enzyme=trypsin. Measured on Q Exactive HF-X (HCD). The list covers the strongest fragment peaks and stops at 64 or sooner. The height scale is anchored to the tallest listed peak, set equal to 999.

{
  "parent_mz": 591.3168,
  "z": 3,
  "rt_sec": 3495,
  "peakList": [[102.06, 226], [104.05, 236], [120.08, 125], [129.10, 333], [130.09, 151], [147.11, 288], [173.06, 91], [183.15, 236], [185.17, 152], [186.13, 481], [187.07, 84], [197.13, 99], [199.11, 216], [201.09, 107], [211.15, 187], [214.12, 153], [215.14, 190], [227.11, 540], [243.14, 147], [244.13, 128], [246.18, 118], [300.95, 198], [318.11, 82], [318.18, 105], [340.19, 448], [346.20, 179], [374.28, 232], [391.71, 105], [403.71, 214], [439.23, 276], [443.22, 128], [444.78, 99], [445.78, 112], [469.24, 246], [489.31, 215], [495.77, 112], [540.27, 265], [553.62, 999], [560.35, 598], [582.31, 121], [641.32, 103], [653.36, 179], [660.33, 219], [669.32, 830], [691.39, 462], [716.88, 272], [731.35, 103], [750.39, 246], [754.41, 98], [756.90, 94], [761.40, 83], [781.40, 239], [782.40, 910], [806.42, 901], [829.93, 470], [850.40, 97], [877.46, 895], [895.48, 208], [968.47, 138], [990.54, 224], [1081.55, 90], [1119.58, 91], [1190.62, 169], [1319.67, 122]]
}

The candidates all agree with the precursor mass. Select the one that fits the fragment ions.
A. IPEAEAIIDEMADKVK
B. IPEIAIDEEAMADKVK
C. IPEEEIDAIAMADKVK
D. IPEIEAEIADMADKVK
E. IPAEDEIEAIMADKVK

IPEIEAEIADMADKVK, labeled D. Matching b and y ions: 14 for A, 15 for B, 14 for C, 26 for D and 12 for E.

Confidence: secure, 99%
Ions assigned: immonium E at 102.06, immonium M at 104.05, y1-H2O at 129.10, y1-NH3 at 130.09, y1 at 147.11, a2 at 183.15, internal AD at 187.07, internal PE-CO at 199.11, internal EA at 201.09, b2 at 211.15, internal EI-CO at 215.14, internal PE at 227.11, internal EI at 243.14, internal DK at 244.13, y2 at 246.18, internal ADM at 318.11, b3 at 340.19, y6^2 at 346.20, y3 at 374.28, y7^2 at 403.71, y8^2 at 439.23, internal EIEA at 443.22, internal PEIE at 469.24, y4 at 489.31, y9^2 at 495.77, internal PEIEA at 540.27, y15^3 at 553.62, y5 at 560.35, b5 at 582.31, b6 at 653.36, internal PEIEAE at 669.32, y6 at 691.39, y13^2 at 716.88, a7 at 754.41, y14^2 at 781.40, b7 at 782.40, y7 at 806.42, y15^2 at 829.93, y8 at 877.46, b8 at 895.48, y9 at 990.54, b10 at 1081.55, y10 at 1119.58, y11 at 1190.62, y12 at 1319.67